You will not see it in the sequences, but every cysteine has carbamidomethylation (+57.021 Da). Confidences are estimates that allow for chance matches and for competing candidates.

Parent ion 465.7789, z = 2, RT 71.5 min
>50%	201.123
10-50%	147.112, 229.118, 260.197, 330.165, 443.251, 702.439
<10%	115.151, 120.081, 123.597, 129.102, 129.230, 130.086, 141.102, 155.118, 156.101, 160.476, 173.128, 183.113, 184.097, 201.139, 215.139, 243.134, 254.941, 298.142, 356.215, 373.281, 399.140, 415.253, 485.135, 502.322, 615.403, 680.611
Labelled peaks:
- 147.112: y1
- 260.197: y2
- 373.281: y3
- 502.322: y4
- 615.403: y5
- 702.439: y6
- 229.118: b2
- 129.102: y1-H2O
- 130.086: y1-NH3
- 298.142: b3-H2O
- 201.123: a2
- 215.139: internal LE-CO
- 243.134: internal LE
- 330.165: internal SLE
- 356.215: internal LEI
- 443.251: internal LSLE
Shortlist:
  DLSLEIIK 0.99
Modifications: none
Monoisotopic mass: 929.5433 Da
Intensity explained: 86%
Protein's organism: Homo sapiens
Measured neutral mass: 929.543 Da
Residues the ladder does not order: D1-L2

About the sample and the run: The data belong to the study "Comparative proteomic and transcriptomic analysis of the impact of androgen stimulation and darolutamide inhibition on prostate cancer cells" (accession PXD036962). Organism: Homo sapiens. Proteins were digested with trypsin. For these measurements the instrument was Q Exactive Plus and fragmentation was done by HCD.